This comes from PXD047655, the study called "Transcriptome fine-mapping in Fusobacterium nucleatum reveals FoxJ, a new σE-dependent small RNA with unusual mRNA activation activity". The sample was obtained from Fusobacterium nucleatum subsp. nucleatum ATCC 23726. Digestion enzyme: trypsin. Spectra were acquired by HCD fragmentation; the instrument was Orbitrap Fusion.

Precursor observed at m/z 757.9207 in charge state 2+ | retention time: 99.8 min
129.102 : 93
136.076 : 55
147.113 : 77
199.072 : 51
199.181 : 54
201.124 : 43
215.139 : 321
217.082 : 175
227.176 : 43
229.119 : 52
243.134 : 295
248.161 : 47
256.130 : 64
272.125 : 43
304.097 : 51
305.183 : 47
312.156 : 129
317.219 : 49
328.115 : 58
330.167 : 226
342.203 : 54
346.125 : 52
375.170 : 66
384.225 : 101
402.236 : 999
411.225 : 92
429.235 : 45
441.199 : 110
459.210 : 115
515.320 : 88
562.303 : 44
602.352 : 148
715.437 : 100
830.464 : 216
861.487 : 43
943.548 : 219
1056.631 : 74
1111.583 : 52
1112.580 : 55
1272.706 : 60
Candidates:
* LESEIIDISLPGTK, 99%
Chemical formula: C67H115N15O24
Mass error: +1.9 ppm
Intensity explained: 88%
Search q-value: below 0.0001
Measured neutral mass: 1513.827 Da
Residues whose order the peaks leave open: L1-E2
Fragment assignments: 402.236: y4, 215.139: a2, 243.134: b2, 330.167: b3, 943.548: y9, 830.464: y8, 217.082: internal ES, 602.352: y6, 312.156: b3-H2O, 459.210: b4, 441.199: b4-H2O, 384.225: y4-H2O, 715.437: y7, 129.102: y1-H2O, 515.320: y5, 147.113: y1, 1056.631: y10, 256.130: internal PGT, 1272.706: y12, 328.115: internal ESE-H2O, 342.203: internal IID, 199.181: internal II-CO, 229.119: internal ID, 346.125: internal ESE, 199.072: internal ES-H2O, 248.161: y2, 305.183: y3, 429.235: internal IDIS, 227.176: internal II, 201.124: internal IS